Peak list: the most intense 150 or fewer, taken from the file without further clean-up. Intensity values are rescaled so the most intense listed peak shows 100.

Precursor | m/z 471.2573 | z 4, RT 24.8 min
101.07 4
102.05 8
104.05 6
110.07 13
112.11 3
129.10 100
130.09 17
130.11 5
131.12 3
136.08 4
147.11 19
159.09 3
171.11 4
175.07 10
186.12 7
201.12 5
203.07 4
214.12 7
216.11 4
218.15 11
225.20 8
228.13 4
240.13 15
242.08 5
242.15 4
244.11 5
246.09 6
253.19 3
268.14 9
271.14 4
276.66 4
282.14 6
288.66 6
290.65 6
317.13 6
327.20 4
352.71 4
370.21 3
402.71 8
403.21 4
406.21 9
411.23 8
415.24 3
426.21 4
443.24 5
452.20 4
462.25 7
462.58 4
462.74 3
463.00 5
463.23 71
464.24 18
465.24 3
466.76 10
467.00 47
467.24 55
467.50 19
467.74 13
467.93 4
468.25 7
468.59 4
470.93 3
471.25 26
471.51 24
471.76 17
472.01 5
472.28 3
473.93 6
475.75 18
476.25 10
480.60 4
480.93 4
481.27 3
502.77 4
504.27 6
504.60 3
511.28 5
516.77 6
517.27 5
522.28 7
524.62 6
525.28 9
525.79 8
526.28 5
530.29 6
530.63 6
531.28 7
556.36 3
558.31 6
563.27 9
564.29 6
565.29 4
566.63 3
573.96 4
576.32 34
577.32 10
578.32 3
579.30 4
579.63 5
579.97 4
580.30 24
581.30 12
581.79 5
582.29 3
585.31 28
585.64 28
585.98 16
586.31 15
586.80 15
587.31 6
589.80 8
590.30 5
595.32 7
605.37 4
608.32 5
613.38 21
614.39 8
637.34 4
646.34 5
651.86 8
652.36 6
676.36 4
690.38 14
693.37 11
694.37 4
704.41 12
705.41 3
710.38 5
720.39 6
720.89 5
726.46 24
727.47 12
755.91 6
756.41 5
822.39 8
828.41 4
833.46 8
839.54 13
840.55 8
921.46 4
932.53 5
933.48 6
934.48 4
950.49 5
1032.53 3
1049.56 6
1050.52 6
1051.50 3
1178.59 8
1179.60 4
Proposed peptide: KGWAHLQEVEKLGGMAK (confident)
Molecular formula: C84H136N24O23S; Error: +3.7 ppm; Bond coverage: 15 of 16; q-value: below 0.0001; Protein match: methylmalonyl-CoA mutase (Amuc_1983, B2UNS8); Taxon: Akkermansia muciniphila; Observed mass: 1881.000 Da; Stretches of unproven order: G14-M15
Assignments: 101.07: immonium Q | 102.05: immonium E | 104.05: immonium M | 110.07: immonium H | 129.10: y1-H2O | 130.09: y1-NH3 | 130.11: y1-H2O isotope | 147.11: y1 | 159.09: immonium W | 171.11: internal-LG | 186.12: b2 | 201.12: y2-NH3 | 216.11: internal-GW-CO | 218.15: y2 | 228.13: internal-LGG | 242.15: internal-LQ | 244.11: internal-GW | 246.09: internal-GGM | 282.14: b5-NH3++ | 288.66: y6++ | 290.65: b5++ | 317.13: internal-GGMA | 352.71: y7++ | 402.71: b7-NH3++ | 403.21: b7-NH3++ isotope | 406.21: y4 | 411.23: b7++ | 426.21: b4-NH3 | 443.24: b4 | 452.20: internal-GWAH | 463.23: y5 | 464.24: y5 isotope | 465.24: y5 2nd isotope | 466.76: y9++ | 467.00: prec-NH3++++ | 471.25: prec++++ | 471.51: prec++++ isotope | 471.76: prec++++ 2nd isotope | 472.01: prec++++ 3rd isotope | 473.93: b12+++ | 475.75: b8++ | 476.25: b8++ isotope | 480.60: y13+++ | 480.93: y13+++ isotope | 504.27: y14+++ | 504.60: y14+++ isotope | 516.77: b9-NH3++ | 517.27: b9-NH3++ isotope | 522.28: y10-H2O++ | 525.28: b9++ | 525.79: b9++ isotope | 526.28: b9++ 2nd isotope | 531.28: y10++ | 563.27: b5-NH3 | 576.32: y6 | 577.32: y6 isotope | 579.30: b16+++ | 580.30: b5 | 581.30: b5 isotope | 585.31: y16+++ | 585.64: y16+++ isotope | 585.98: y16+++ 2nd isotope | 586.31: y16+++ 3rd isotope | 586.80: y11-NH3++ | 587.31: y11-NH3++ isotope | 589.80: b10++ | 590.30: b10++ isotope | 595.32: y11++ | 651.86: y12++ | 652.36: y12++ isotope | 676.36: b6-NH3 | 704.41: y7 | 705.41: y7 isotope | 720.39: y13++ | 720.89: y13++ isotope | 755.91: y14++ | 756.41: y14++ isotope | 833.46: y8 | 932.53: y9 | 950.49: b8 | 1032.53: b9-NH3 | 1049.56: b9 | 1178.59: b10 | 1179.60: b10 isotope
Likely co-fragmented peptide: DSGVNVIIGVRPGK [z=3] - 203.07: b2 | 556.36: y5 | 613.38: y6 | 726.46: y7 | 839.54: y8

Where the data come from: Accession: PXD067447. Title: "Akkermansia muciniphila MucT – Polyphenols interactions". Species sampled: Akkermansia muciniphila ATCC BAA-835. The sample: strain: MucT (ATCC BAA-835); material: cells; medium: basal medium; treatment: vehicle control; time: 21 h. The proteins underwent trypsin digestion. Precursors were fragmented using HCD; instrument: Orbitrap Exploris 480.